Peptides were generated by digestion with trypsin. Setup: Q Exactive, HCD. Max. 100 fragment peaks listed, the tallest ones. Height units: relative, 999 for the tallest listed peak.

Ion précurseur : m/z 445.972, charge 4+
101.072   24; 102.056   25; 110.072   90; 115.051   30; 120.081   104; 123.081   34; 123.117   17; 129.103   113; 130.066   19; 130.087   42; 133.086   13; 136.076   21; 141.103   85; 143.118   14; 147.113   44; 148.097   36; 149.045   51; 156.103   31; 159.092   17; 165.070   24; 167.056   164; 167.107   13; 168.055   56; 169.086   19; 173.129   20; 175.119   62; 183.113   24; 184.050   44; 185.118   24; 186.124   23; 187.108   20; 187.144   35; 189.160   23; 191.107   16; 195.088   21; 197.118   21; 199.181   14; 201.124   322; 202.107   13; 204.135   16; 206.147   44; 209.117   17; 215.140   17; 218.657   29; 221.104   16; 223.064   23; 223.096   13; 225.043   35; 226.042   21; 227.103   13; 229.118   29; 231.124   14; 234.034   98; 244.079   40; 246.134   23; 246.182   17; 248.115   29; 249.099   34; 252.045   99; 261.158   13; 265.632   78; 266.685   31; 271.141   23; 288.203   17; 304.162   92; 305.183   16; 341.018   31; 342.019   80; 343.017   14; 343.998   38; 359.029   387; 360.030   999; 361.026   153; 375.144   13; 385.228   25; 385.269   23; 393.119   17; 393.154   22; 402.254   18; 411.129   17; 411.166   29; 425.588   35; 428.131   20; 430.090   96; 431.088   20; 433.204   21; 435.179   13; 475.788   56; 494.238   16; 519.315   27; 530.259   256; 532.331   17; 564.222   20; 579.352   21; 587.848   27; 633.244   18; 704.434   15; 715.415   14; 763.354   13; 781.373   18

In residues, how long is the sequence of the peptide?
It has 13 residues.

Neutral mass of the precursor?
With 1.00728 as the proton mass, (m/z − 1.00728) × 4 = 1779.859 Da.

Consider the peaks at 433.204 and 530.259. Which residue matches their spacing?
Here the gap is 97.055, a match for proline (P) with its residue mass of 97.053.

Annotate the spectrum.
- 175.12: y1 +R
- 304.16: y2 +E
- 433.20: y3 +E
- 530.26: y4 +P
- 265.63: y4++
- 229.12: b2 +DI
- 494.24: b4 +QH
- 201.12: a2
- 101.07: imm(Q)
- 102.06: imm(E)
- 110.07: imm(H)
- 159.09: imm(W)

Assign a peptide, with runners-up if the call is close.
{"DIQHWESLK(gg)PEER": 0.99}